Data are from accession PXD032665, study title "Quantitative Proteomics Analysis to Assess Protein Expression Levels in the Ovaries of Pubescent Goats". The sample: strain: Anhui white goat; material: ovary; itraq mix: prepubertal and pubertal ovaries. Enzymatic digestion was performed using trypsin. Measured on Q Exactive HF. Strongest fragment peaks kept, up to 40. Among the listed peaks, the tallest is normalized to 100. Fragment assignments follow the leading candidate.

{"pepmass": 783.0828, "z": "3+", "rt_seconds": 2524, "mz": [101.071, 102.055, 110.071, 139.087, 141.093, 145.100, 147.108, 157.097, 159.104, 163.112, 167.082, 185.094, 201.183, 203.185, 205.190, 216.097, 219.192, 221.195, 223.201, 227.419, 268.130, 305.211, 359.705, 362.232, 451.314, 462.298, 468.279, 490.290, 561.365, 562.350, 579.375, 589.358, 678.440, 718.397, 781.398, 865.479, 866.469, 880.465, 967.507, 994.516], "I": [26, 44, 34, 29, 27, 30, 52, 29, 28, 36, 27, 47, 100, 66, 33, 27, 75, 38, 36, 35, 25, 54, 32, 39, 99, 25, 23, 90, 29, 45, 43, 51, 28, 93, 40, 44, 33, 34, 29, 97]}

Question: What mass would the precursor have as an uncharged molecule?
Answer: 2346.227 Da [(m/z − 1.00728) × 3].

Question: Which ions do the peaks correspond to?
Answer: 451.314 [y1]; 579.375 [y2]; 678.440 [y3]; 468.279 [y5²⁺]; 362.232 [b1]; 490.290 [b2]; 589.358 [b3]; 718.397 [b4]; 865.479 [b5]; 994.516 [b6]; 562.350 [y2-NH3]; 462.298 [a2]; 561.365 [a3]; 101.071 [Q immonium]; 102.055 [E immonium]; 305.211 [intact tag]

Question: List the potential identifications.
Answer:
1. [iTRAQ8plex]-GQVEFEPSFSQEVQK[iTRAQ8plex] - near certain, 99%

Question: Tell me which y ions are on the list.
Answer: y1, y2, y3 and y5.